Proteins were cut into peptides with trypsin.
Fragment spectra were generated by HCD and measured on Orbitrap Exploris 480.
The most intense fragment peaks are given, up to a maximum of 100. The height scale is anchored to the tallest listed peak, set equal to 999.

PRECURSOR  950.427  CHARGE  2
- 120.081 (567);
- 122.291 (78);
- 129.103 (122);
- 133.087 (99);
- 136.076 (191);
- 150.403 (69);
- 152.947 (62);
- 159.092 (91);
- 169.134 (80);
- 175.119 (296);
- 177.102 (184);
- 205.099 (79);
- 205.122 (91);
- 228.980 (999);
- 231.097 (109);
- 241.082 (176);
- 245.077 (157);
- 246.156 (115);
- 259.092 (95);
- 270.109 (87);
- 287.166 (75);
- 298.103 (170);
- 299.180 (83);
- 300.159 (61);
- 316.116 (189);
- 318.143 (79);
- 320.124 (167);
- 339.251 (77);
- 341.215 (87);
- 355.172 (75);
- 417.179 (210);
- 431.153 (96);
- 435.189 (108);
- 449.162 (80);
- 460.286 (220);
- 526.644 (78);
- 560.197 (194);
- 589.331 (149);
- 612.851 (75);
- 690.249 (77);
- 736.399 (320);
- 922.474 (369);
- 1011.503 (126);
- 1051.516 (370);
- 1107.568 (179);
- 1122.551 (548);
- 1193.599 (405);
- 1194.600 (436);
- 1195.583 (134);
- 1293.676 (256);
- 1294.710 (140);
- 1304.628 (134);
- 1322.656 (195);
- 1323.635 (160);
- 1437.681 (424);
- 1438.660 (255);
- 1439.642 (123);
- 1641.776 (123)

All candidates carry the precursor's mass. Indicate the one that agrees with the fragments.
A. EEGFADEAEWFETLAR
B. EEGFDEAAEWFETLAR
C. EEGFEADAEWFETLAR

B. b and y ions matched in the spectrum: 12 for A, 14 for B and 12 for C.

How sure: firm, 99%
Matched peaks:
* 175.12 = y1 +R
* 246.16 = y2 +A
* 460.29 = y4 +TL
* 589.33 = y5 +E
* 736.40 = y6 +F
* 922.47 = y7 +W
* 1051.52 = y8 +E
* 1122.55 = y9 +A
* 1193.60 = y10 +A
* 1322.66 = y11 +E
* 1437.68 = y12 +D
* 1641.78 = y14 +GF
* 259.09 = b2 +EE
* 316.12 = b3 +G
* 1304.63 = y11-H2O
* 241.08 = b2-H2O
* 298.10 = b3-H2O
* 560.20 = b5-H2O
* 231.10 = a2
* 177.10 = int. GF-CO
* 205.10 = int. GF
* 245.08 = int. DE
* 320.12 = int. GFD
* 120.08 = F immonium
* 159.09 = W immonium
* 1194.60 = y10 M+1